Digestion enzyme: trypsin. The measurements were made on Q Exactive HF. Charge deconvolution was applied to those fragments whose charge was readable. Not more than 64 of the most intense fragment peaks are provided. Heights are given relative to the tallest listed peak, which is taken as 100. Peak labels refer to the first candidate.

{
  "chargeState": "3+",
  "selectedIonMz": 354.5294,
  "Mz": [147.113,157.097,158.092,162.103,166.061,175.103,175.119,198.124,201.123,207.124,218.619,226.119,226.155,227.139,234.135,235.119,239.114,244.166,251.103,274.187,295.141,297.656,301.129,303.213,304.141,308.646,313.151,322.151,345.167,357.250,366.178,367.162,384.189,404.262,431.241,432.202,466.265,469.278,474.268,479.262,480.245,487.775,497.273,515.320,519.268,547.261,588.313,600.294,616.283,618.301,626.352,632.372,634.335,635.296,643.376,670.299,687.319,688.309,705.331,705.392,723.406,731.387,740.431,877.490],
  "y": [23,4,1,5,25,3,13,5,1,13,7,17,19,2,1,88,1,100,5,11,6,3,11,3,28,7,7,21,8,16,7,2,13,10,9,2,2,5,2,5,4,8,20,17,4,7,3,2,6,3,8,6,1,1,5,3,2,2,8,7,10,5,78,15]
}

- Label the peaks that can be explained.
  y1 +K: 147.113
y2 +P: 244.166
y3 +L: 357.250
y5 +SA: 515.320
y6 +Q: 643.376
y7 +P: 740.431
y8 +H: 877.490
y9 2+ +P: 487.775
b3 +SPH: 322.151
b5 +PQ: 547.261
b7 +SA: 705.331
y2-H2O: 226.155
y2-NH3: 227.139
y6-NH3: 626.352
y7-NH3: 723.406
y9-NH3 2+: 479.262
b3-H2O: 304.141
b6-H2O: 616.283
b6-H2O 2+: 308.646
b7-H2O: 687.319
b7-NH3: 688.309
a2: 157.097
a5: 519.268
int(PQ-CO): 198.124
int(PH-CO): 207.124
int(PQ): 226.119
int(PH): 235.119
int(PQS-H2O): 295.141
int(PQS): 313.151
int(PQSA): 384.189
int(PQSAL): 497.273
int(PHPQSA): 618.301

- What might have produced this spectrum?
    SPHPQSALPK, probability 0.99

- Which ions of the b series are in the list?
  b3, b5 and b7.

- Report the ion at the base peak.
  For m/z 244.166, the assignment is y2: the last 2 residues (PK), charge 1+.

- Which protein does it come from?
  Myb-binding protein 1A (Mybbp1a, Q7TPV4), residues 1303 to 1312.

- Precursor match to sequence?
  Since the calculated m/z is 354.5295, the error works out to -0.2 ppm.